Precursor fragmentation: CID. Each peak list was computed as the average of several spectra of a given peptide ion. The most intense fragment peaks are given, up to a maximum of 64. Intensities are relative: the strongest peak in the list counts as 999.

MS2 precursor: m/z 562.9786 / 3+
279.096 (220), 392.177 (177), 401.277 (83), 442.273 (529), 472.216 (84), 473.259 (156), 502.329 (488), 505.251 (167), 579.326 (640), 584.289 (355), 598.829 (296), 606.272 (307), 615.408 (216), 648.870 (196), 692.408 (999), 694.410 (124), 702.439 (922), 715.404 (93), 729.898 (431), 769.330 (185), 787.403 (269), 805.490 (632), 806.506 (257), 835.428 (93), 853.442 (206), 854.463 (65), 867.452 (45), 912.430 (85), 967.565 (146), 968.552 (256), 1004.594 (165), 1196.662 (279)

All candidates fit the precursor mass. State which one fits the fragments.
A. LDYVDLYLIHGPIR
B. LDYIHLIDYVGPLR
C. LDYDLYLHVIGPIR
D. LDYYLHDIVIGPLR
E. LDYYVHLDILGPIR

Choose A, LDYVDLYLIHGPIR. The number of matched b and y ions is 11 for A, 5 for B, 4 for C, 4 for D and 4 for E.

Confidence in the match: 99%
Peak identities:
DY internal 279.096
b3 392.177
y4 442.273
DLYL internal 505.251
y5 579.326
y10 2+ 598.829
b5 606.272
y6 692.408
y12 2+ 729.898
y13 2+ 787.403
y7 805.490
y7 isotope 806.506
y8 968.552
y10 1196.662